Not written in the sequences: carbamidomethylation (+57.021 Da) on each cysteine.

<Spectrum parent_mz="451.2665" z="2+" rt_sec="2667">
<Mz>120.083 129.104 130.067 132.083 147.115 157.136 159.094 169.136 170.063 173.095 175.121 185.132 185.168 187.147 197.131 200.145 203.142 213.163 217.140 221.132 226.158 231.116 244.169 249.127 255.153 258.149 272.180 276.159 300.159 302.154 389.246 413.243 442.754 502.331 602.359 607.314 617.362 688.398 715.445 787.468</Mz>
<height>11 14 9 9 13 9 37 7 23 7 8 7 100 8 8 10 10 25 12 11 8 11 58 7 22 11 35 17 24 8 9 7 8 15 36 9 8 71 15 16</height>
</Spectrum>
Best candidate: WLGTSIPK
Chance of being right: 75%
Not ruled out: DAIGERIK 20%
More than one peptide fits the precursor and some of the fragments.
Neutral mass: 900.518 Da
What each peak is (top candidate):
- y1 +K, 147.115
- y2 +P, 244.169
- y6, 602.359
- y7 +L, 715.445
- a2, 272.180
- p-NH3++, 442.754
- immonium W, 159.094

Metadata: Recorded for this sample: material: bacterial cells; medium: meat simulation medium; time: exponential growth phase. The enzyme used for digestion was trypsin. The measurements used Q Exactive HF-X as the mass spectrometer and HCD for fragmentation.